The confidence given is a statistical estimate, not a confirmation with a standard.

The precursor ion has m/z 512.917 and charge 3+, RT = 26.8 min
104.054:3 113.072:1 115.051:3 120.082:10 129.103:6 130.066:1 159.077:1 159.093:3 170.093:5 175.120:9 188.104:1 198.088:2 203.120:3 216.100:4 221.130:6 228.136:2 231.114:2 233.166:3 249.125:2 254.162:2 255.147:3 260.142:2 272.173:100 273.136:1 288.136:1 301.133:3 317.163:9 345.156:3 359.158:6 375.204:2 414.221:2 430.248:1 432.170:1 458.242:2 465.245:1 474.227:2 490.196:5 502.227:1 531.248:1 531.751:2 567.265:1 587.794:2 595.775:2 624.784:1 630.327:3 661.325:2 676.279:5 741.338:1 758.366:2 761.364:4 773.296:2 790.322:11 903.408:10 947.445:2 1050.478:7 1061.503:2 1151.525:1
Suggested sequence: GGTFINWMKDDPR, probability 0.99
Modified residues: none; Molecular formula: C68H101N19O20S; Intensity explained: 72%; Bond coverage: 10 of 12; Precursor neutral mass: 1535.729 Da; Order not fixed by the main ion series: none
Fragment assignments: imm(M) (104.054), b2 (115.051), imm(F) (120.082), int. GT (159.077), imm(W) (159.093), y1 (175.120), a3 (188.104), b3-H2O (198.088), b3 (216.100), int. TF-CO (221.130), int. IN (228.136), int. TF-H2O (231.114), int. TF (249.125), y2-H2O (254.162), y2-NH3 (255.147), int. MK (260.142), y2 (272.173), int. NW-CO (273.136), int. NW (301.133), b4-H2O (345.156), int. KDD (359.158), int. FIN (375.204), int. NWM (432.170), b5-H2O (458.242), y7^2 (474.227), int. MKDD (490.196), y4 (502.227), y8^2 (531.248), y8^2 isotope (531.751), b10-NH3^2 (567.265), y9^2 (587.794), y5 (630.327), y10^2 (661.325), b7-H2O (758.366), y6 (761.364), y7 (947.445)

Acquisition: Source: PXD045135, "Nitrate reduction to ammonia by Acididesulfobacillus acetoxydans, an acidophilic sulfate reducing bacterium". Biological source: Acididesulfobacillus acetoxydans. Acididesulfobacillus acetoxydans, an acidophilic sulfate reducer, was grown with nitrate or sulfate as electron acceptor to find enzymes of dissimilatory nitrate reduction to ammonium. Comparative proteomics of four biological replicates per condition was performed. Sample conditions: strain: DSM 29876; material: cells; medium: anoxic basal medium with glycerol and yeast extract; time: mid-exponential phase; treatment: nitrate as electron acceptor (20 mM nitrate). Protein cleavage by trypsin. Note that the data were acquired on Orbitrap Exploris 480 with HCD fragmentation.